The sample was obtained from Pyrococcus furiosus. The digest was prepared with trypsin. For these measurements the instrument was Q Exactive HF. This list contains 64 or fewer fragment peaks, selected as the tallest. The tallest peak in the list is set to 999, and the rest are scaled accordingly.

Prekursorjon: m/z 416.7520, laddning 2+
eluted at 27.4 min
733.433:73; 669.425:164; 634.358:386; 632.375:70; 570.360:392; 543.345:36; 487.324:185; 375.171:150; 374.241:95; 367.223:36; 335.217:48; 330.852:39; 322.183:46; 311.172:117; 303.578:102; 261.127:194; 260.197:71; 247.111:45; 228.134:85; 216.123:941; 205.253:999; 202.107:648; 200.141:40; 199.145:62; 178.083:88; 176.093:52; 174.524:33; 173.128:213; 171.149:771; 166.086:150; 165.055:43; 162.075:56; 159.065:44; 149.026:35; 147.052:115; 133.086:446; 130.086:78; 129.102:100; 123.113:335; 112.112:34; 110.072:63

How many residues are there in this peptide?
The peptide has 7 residues.

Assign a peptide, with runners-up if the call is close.
1. VVM[+15.9949]LNIK | almost certain

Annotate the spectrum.
129.102 -> y1-H2O | 130.086 -> y1-NH3 | 171.149 -> a2 | 199.145 -> b2 | 260.197 -> y2 | 335.217 -> y6-CH4SO++ | 367.223 -> y6++ | 374.241 -> y3 | 375.171 -> M[+15.9949]LN internal | 487.324 -> y4 | 570.360 -> y5-CH4SO | 634.358 -> y5 | 733.433 -> y6

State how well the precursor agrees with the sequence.
theoretical_mz=416.7517; error=+0.8 ppm.

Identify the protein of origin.
Acetate--CoA ligase [ADP-forming] II subunit beta (acdBII, Q8TZY8), residues 76 to 82.

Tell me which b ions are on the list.
b2.

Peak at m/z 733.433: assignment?
m/z: 733.433 | Ion: y6 | Description: the last 6 residues (VMLNIK), charge 1+